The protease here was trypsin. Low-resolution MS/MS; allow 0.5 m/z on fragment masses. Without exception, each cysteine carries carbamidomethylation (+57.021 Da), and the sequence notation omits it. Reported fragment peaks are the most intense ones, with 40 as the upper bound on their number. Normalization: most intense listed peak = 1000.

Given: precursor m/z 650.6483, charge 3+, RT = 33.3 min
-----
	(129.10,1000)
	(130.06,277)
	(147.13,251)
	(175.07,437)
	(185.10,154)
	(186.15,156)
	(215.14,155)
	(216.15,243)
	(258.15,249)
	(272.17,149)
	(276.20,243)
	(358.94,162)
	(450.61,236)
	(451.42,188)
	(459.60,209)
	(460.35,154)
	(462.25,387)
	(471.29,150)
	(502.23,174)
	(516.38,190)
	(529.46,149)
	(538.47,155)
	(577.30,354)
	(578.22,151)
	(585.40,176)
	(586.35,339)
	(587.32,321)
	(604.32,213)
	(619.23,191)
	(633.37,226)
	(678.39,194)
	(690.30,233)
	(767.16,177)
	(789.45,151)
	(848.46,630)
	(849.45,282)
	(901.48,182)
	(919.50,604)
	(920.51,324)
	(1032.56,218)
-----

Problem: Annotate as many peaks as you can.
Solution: y1-H2O (129.10); y1 (147.13); a2 (175.07); b2-H2O (185.10); y2-H2O (258.15); b3-H2O (272.17); y2 (276.20); y4 (462.25); b5-H2O (471.29); b10(2+) (516.38); y5 (577.30); y5 13C (578.22); b6-H2O (586.35); b6 (604.32); a7 (633.37); b14-H2O(2+) (678.39); y6 (690.30); y15(2+) (767.16); b8 (789.45); y8 (848.46); y8 13C (849.45); y9-H2O or b9-NH3 (901.48); y9 (919.50); y9 13C (920.51); y10 (1032.56)

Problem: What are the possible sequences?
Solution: DSSKADGKELAGTLDGEEK
Confidence in the match: high